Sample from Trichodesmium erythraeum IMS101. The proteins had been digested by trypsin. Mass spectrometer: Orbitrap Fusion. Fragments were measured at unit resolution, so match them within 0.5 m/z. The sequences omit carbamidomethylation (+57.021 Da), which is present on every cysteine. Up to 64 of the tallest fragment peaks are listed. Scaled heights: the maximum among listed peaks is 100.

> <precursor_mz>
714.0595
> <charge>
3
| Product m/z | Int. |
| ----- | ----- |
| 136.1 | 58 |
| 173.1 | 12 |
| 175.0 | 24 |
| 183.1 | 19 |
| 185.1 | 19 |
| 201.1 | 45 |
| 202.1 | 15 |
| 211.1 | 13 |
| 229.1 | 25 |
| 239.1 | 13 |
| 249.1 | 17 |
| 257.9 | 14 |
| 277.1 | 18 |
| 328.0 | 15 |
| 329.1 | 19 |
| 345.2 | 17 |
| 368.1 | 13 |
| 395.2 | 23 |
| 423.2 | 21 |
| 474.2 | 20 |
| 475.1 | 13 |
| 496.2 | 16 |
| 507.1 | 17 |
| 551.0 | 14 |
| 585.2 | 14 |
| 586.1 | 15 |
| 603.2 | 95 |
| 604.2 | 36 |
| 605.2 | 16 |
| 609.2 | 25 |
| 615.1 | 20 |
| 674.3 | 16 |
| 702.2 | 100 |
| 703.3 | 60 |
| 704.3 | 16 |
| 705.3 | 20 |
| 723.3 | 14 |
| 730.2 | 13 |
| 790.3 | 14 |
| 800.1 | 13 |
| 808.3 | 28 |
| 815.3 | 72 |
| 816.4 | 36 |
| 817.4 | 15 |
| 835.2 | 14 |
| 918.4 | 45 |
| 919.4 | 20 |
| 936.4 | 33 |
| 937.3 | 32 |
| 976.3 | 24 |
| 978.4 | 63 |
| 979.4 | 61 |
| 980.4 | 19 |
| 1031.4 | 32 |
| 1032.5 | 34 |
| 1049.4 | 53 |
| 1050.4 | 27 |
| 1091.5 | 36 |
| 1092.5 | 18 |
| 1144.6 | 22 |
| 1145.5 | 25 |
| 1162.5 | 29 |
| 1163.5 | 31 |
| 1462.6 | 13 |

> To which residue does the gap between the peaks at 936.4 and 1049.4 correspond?
Taking the difference yields 113.0, in agreement with leucine or isoleucine (L/I), residue mass 113.1.

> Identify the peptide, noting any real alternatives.
EVVITHEQILYLVEEAVR
Reliability: very strong
Alternatives: none in contention

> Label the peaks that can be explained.
136.1 [imm(Y)] | 173.1 [y3(2+)] | 175.0 [y1] | 201.1 [a2] | 211.1 [b2-H2O] | 229.1 [b2] | 328.0 [b3] | 345.2 [y3] | 423.2 [b4-H2O] | 474.2 [y4] | 585.2 [y5-H2O] | 586.1 [y5-NH3] | 603.2 [y5] | 604.2 [y5 isotope] | 702.2 [y6] | 703.3 [y6 isotope] | 790.3 [b7-H2O] | 800.1 [y13(2+)] | 808.3 [b7] | 815.3 [y7] | 816.4 [y7 isotope] | 918.4 [b8-H2O] | 936.4 [b8] | 978.4 [y8] | 1031.4 [b9-H2O] | 1049.4 [b9] | 1050.4 [b9 isotope] | 1091.5 [y9] | 1092.5 [y9 isotope] | 1145.5 [b10-NH3] | 1162.5 [b10]

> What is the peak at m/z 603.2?
At m/z 603.2: y5, corresponding to the last 5 residues (EEAVR), charge 1+.

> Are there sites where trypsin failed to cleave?
No missed sites.

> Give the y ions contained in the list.
y1, y3, y4, y5, y6, y7, y8, y9 and y13.